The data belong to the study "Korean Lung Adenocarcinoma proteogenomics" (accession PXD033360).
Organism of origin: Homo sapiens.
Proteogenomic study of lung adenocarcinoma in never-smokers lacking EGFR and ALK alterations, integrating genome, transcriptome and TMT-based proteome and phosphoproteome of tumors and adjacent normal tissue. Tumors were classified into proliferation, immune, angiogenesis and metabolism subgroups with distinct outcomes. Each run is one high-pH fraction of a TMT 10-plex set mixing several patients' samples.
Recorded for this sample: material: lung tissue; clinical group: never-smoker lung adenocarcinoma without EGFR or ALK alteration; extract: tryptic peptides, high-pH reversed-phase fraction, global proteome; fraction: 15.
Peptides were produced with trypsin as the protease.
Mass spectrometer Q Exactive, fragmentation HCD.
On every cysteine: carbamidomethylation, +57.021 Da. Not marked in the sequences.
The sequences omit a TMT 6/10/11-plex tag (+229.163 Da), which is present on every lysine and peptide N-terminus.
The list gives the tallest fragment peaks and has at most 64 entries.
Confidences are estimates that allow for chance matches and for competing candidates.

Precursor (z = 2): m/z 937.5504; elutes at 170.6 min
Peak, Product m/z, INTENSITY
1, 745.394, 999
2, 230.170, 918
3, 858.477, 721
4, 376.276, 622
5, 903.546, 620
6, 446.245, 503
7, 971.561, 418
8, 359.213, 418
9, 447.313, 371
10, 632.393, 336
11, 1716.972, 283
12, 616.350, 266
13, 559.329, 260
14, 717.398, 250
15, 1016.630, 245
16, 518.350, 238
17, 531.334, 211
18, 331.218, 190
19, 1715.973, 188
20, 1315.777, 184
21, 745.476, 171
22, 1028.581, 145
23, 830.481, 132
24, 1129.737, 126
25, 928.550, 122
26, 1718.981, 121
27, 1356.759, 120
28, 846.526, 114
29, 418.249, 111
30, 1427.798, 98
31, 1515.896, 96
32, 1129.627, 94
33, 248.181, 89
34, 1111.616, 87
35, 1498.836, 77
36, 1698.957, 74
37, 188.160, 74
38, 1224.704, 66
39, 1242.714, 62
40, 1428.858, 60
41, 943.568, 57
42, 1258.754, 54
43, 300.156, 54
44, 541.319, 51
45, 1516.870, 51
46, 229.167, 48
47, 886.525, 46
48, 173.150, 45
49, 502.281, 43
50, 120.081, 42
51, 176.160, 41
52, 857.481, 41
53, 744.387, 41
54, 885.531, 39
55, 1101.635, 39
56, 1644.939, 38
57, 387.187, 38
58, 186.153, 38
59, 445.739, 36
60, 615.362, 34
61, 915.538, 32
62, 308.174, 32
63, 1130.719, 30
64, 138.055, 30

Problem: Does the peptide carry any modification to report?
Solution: Affirmative: deamidation on Q1.

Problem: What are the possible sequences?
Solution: Q[+0.9840]SLGELIGTLNAAK [0.99]

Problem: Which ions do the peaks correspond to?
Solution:
376.276 → y1
447.313 → y2
518.350 → y3
632.393 → y4
745.476 → y5
846.526 → y6
903.546 → y7
1016.630 → y8
1258.754 → y10
1315.777 → y11
1428.858 → y12
1515.896 → y13
359.213 → b1
446.245 → b2
559.329 → b3
616.350 → b4
745.394 → b5
858.477 → b6
971.561 → b7
1028.581 → b8
1129.627 → b9
1242.714 → b10
1356.759 → b11
1427.798 → b12
1498.836 → b13
615.362 → y4-NH3
885.531 → y7-H2O
886.525 → y7-NH3
541.319 → b3-H2O
1111.616 → b9-H2O
1224.704 → b10-H2O
331.218 → a1
418.249 → a2
531.334 → a3
717.398 → a5
830.481 → a6
943.568 → a7
1101.635 → a9
928.550 → precursor-H2O^2
300.156 → internal-LGE
387.187 → internal-SLGE
230.170 → tag ion

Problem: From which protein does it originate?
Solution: Triosephosphate isomerase (TPI1, P60174), residues 20 to 33.